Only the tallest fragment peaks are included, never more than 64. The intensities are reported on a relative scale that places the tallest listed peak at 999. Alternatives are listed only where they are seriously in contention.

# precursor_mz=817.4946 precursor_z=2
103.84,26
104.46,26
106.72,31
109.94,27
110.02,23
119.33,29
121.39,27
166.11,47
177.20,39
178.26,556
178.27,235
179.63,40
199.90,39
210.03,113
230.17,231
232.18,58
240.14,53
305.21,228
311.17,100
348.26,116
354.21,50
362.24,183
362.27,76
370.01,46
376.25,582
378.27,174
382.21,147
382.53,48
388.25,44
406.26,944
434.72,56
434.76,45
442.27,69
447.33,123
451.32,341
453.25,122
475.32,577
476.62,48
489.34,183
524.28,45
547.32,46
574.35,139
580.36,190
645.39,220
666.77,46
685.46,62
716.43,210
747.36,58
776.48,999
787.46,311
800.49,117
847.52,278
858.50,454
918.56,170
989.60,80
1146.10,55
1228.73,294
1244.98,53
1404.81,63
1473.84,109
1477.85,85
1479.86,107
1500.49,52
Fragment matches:
y1 +K[+304.2071] 451.32
y2 +E 580.36
y4 +PV 776.48
y5 +A 847.52
y6 +A 918.56
y7 +A 989.60
y10 +PAA 1228.73
b1 +[+304.2071]-T 406.26
b3 +PA 574.35
b4 +A 645.39
b5 +A 716.43
b6 +A 787.46
b7 +A 858.50
a1 378.27
a2 475.32
int(PAA) 240.14
int(PAAA) 311.17
int(PAAAA) 382.21
int(PAAAAA) 453.25
intact tag 305.21
Top hit: [+304.2071]-TPAAAAAPVEK[+304.2071]
Reliability: 99%
Lower-ranked matches: -
Modified residues: a TMTpro tag on the N-terminus and a TMTpro tag on K11; Calculated monoisotopic mass: 1632.9696 Da; Precursor mass error: +3.1 ppm; Protein match: CAP-Gly domain-containing linker protein 1 (Clip1, Q922J3); Organism: Mus musculus; Stretches of unproven order: P2-A3, P8-V9

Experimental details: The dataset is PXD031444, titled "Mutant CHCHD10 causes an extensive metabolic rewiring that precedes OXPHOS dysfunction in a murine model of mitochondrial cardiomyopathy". The analysed material came from Mus musculus. Recorded for this sample: material: heart. For digestion, trypsin was used. Precursors were fragmented using HCD; instrument: Orbitrap Fusion Lumos.